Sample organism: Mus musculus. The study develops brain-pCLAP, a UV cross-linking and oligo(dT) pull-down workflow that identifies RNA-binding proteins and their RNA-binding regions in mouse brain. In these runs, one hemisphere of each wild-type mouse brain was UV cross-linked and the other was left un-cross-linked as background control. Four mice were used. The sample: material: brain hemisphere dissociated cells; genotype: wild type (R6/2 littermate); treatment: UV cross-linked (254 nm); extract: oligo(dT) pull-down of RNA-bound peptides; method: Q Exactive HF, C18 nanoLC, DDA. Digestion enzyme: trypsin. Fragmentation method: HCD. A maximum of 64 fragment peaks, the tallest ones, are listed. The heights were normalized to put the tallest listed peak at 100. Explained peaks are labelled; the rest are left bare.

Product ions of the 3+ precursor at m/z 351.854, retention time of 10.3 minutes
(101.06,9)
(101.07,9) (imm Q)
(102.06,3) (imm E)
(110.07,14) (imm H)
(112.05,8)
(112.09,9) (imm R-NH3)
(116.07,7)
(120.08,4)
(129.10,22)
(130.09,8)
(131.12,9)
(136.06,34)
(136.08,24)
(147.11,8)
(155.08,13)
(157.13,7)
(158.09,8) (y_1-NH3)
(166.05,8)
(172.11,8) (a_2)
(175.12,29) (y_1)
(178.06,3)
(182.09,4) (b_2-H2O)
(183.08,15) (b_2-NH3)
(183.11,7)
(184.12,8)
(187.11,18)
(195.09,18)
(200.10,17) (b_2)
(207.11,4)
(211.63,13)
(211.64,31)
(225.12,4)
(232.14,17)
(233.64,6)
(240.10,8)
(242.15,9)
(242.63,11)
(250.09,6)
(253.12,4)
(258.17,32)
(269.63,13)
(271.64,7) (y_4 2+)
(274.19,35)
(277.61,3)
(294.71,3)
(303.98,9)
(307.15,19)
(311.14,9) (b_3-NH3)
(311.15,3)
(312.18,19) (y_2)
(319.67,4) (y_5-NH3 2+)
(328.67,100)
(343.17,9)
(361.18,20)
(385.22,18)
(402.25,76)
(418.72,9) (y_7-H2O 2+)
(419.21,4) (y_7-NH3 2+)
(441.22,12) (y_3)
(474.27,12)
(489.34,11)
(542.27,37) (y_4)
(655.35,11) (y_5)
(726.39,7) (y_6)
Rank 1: AQQAITEHR (0.99)
Mods: none
Monoisotopic mass: 1052.5363 Da
Matched intensity: 25%
Source protein: Small ribosomal subunit protein mS26 (Mrps26, Q80ZS3)
Residues: 95-103
Measured neutral mass: 1052.540 Da